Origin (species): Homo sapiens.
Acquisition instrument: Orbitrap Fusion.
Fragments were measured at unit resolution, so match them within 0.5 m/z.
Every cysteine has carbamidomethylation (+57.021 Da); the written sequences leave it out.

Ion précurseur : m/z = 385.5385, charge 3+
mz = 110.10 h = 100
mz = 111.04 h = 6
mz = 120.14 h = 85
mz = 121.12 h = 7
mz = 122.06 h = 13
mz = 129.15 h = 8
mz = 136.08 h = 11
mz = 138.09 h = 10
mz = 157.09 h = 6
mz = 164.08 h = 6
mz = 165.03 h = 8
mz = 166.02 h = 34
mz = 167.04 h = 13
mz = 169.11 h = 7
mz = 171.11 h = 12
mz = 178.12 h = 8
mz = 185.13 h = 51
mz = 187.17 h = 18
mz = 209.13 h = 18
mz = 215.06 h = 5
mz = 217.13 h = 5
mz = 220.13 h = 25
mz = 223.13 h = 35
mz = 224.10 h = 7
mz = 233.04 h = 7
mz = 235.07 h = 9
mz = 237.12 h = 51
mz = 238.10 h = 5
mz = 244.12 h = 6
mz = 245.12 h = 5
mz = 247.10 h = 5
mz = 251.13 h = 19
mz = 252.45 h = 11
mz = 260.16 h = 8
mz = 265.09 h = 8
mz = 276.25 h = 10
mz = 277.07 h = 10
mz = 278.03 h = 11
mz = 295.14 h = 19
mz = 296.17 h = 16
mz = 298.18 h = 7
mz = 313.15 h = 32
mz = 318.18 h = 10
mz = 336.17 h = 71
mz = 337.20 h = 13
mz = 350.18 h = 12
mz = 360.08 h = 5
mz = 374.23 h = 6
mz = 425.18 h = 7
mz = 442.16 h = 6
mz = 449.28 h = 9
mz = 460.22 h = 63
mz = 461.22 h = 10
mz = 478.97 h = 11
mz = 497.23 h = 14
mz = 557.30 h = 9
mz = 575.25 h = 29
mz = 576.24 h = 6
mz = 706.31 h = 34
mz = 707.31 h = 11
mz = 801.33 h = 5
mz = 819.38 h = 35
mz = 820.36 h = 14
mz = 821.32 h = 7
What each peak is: y1 (185.13), y2 (313.15), y2++ (157.09), y3 (460.22), y4 (575.25), y5 (706.31), y6 (819.38), y7++ (478.97), b3 (336.17), b4 (449.28), y2-H2O (295.14), y3-H2O (442.16), y6-H2O (801.33), b3-H2O (318.18), a2 (171.11), Imm-H (110.10), Imm-F (120.14), y3 isotope (461.22), y4 isotope (576.24), y5 isotope (707.31), y6 isotope (820.36)
Ranked matches:
- VVHIMDFQR[Label:13C(6)15N(4)] (0.98)
Monoisotopic mass: 1153.5942 Da
Precursor error: -0.4 ppm
Matched intensity: 55%
Observed mass: 1153.594 Da